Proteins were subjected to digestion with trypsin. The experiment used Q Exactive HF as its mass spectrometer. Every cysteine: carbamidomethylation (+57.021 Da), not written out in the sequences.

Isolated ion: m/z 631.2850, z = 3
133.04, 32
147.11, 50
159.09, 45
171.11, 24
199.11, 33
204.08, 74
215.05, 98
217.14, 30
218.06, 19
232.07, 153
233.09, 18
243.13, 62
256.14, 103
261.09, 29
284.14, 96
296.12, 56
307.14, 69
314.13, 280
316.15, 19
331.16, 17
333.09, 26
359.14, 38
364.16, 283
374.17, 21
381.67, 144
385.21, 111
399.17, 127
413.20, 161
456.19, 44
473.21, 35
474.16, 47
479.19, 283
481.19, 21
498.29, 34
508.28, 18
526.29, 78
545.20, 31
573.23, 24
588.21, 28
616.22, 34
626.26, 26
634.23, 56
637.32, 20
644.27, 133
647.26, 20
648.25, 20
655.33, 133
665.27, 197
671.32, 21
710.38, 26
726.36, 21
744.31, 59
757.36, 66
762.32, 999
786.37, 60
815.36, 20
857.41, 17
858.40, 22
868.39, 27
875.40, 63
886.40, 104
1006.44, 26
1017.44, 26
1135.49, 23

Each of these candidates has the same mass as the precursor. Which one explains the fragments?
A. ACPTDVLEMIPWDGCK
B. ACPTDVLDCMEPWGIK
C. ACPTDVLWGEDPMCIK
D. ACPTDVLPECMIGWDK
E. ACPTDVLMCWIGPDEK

A. The number of matched b and y ions is 16 for A, 6 for B, 6 for C, 6 for D and 6 for E.

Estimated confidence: 0.99
Assignments: 133.04: imm(C(cam)), 147.11: y1, 159.09: imm(W), 171.11: internal PT-28, 199.11: internal PT, 204.08: a2, 218.06: internal GC, 232.07: b2, 233.09: internal EM-28, 243.13: internal LE, 256.14: internal PW-28, 261.09: internal EM, 284.14: internal PW, 296.12: internal PTD-18, 307.14: y2, 314.13: internal PTD, 316.15: internal TDV, 333.09: internal DGC, 359.14: internal CPT, 364.16: y3, 374.17: internal LEM, 381.67: y6^2, 399.17: internal PWD, 413.20: internal PTDV, 479.19: y4, 526.29: internal PTDVL, 545.20: b5, 616.22: internal PWDGC, 626.26: b6-18, 644.27: b6, 647.26: y5-18, 655.33: internal PTDVLE, 665.27: y5, 744.31: y6-18, 757.36: b7, 762.32: y6, 858.40: a8, 868.39: b8-18, 875.40: y7, 886.40: b8, 1006.44: y8, 1017.44: b9, 1135.49: y9